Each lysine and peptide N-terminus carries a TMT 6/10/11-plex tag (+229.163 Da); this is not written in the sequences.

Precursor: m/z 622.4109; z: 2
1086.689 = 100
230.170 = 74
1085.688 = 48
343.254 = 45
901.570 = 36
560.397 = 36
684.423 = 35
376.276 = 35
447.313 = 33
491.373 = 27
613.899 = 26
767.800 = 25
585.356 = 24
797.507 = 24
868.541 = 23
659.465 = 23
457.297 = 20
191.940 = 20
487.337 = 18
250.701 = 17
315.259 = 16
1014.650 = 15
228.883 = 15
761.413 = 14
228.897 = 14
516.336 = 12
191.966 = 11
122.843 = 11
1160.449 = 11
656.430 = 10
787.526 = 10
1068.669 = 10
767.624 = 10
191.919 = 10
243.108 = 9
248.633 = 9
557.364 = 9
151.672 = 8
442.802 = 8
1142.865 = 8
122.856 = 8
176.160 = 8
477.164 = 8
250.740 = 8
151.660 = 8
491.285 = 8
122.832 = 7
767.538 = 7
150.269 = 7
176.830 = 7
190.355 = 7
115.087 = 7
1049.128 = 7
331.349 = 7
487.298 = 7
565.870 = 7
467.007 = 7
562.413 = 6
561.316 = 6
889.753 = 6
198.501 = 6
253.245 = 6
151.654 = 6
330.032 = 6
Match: LNQVIAK (very strong)
Chemical formula: C51[13C]8H104N12[15N]2O14; Calculated mass: 1242.8066 Da; Error: +0.6 ppm; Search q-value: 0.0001; Protein: Isoleucine--tRNA ligase (ileS, A0AAP8J2S6); Protein positions: 683-689; Taxon: Lacticaseibacillus rhamnosus; Observed mass: 1242.807 Da; Stretches of unproven order: none
Identified fragments: 230.170 = intact tag, 315.259 = a1+, 343.254 = b1+, 376.276 = y1+, 447.313 = y2+, 457.297 = b2+, 557.364 = a3+, 560.397 = y3+, 585.356 = b3+, 613.899 = parent-NH3++, 656.430 = a4+, 659.465 = y4+, 684.423 = b4+, 787.526 = y5+, 797.507 = b5+, 868.541 = b6+, 901.570 = y6+

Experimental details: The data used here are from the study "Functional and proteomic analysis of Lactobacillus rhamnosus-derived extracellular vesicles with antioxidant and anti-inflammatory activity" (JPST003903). Organism of origin: Lacticaseibacillus rhamnosus. The digestion used trypsin. Dissociation method: HCD.